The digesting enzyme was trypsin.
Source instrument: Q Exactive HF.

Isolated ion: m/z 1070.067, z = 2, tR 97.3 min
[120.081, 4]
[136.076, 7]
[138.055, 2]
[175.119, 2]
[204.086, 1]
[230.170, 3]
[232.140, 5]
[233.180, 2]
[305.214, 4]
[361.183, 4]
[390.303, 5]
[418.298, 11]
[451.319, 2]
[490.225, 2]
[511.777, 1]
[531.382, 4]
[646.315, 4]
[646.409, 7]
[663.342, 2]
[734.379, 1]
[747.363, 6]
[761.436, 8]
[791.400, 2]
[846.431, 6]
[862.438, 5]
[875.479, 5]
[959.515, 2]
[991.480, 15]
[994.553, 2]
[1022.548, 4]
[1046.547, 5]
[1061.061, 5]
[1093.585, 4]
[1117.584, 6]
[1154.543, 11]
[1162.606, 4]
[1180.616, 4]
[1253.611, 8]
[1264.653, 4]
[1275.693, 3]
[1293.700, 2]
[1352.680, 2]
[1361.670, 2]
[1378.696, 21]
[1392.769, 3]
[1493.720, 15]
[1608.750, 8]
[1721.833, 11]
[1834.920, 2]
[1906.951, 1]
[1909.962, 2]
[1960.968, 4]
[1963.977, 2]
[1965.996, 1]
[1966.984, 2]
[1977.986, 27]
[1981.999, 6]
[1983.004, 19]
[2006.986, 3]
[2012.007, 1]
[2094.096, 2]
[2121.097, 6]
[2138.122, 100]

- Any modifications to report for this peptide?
  Yes. Modification list: a TMTpro tag on the N-terminus.

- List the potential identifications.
  (tmtpro)-LLDDNFASIVTGVEEGR
Match confidence: very strong, 99%

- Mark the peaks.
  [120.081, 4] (imm. F)
[136.076, 7] (unassigned)
[138.055, 2] (unassigned)
[175.119, 2] (y(1))
[204.086, 1] (unassigned)
[230.170, 3] (unassigned)
[232.140, 5] (y(2))
[233.180, 2] (unassigned)
[305.214, 4] (intact tag)
[361.183, 4] (y(3))
[390.303, 5] (a(1))
[418.298, 11] (b(1))
[451.319, 2] (unassigned)
[490.225, 2] (y(4))
[511.777, 1] (unassigned)
[531.382, 4] (b(2))
[646.315, 4] (y(6))
[646.409, 7] (b(3))
[663.342, 2] (unassigned)
[734.379, 1] (unassigned)
[747.363, 6] (y(7))
[761.436, 8] (b(4))
[791.400, 2] (unassigned)
[846.431, 6] (y(8))
[862.438, 5] (unassigned)
[875.479, 5] (b(5))
[959.515, 2] (y(9))
[991.480, 15] (unassigned)
[994.553, 2] (a(6))
[1022.548, 4] (b(6))
[1046.547, 5] (y(10))
[1061.061, 5] (parent-H2O++)
[1093.585, 4] (b(7))
[1117.584, 6] (y(11))
[1154.543, 11] (unassigned)
[1162.606, 4] (b(8)-H2O)
[1180.616, 4] (b(8))
[1253.611, 8] (unassigned)
[1264.653, 4] (y(12))
[1275.693, 3] (b(9)-H2O)
[1293.700, 2] (b(9))
[1352.680, 2] (unassigned)
[1361.670, 2] (y(13)-NH3)
[1378.696, 21] (y(13))
[1392.769, 3] (b(10))
[1493.720, 15] (y(14))
[1608.750, 8] (y(15))
[1721.833, 11] (y(16))
[1834.920, 2] (unassigned)
[1906.951, 1] (unassigned)
[1909.962, 2] (unassigned)
[1960.968, 4] (unassigned)
[1963.977, 2] (unassigned)
[1965.996, 1] (unassigned)
[1966.984, 2] (unassigned)
[1977.986, 27] (unassigned)
[1981.999, 6] (unassigned)
[1983.004, 19] (unassigned)
[2006.986, 3] (unassigned)
[2012.007, 1] (unassigned)
[2094.096, 2] (unassigned)
[2121.097, 6] (unassigned)
[2138.122, 100] (unassigned)

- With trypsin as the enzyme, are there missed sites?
  There are none.

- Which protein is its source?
  Sodium/potassium-transporting ATPase subunit alpha-1 (Atp1a1, P06685), residues 750 to 766 (not unique: other genes encoding it, 5).

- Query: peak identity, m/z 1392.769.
  m/z 1392.769 is assigned as b(10), that is, the first 10 residues (LLDDNFASIV), charge 1+.